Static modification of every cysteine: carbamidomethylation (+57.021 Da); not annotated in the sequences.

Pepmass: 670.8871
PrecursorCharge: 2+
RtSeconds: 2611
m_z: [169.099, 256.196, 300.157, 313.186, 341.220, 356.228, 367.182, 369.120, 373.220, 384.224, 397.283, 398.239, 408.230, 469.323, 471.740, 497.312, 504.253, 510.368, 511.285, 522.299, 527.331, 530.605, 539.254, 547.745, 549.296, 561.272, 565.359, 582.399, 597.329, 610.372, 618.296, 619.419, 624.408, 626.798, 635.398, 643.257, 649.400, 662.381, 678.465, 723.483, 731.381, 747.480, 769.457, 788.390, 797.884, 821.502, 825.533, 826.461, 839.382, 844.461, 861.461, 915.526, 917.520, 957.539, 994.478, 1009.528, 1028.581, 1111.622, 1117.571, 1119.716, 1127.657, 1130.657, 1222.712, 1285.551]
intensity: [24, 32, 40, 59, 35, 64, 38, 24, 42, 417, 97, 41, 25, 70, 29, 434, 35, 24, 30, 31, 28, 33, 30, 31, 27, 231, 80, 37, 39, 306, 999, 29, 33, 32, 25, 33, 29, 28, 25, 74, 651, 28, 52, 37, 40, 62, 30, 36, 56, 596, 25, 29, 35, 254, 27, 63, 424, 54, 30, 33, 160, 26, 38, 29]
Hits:
* NVVAIILGGGQGSR	99%
PTMs: none; Elemental formula: C57H101N19O18; Monoisotopic mass: 1339.7572 Da; Precursor mass error: +1.8 ppm; Intensity explained: 70%; Bonds covered: 8 of 13; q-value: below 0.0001; Observed mass: 1339.760 Da
Annotated peaks: 618.296 is y7, 731.381 is y8, 844.461 is y9, 497.312 is b5, 1028.581 is y11, 384.224 is b4, 957.539 is y10, 561.272 is y6, 1127.657 is y12, 397.283 is internal-VAII, 723.483 is b7, 356.228 is a4, 313.186 is b3, 826.461 is y9-H2O, 504.253 is y5, 341.220 is internal-ILGG, 662.381 is precursor-NH3++

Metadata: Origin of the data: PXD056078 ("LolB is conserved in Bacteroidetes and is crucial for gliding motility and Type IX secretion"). Sample origin: Flavobacterium johnsoniae. The enzyme used for digestion was trypsin. The experiment used timsTOF Pro as its mass spectrometer.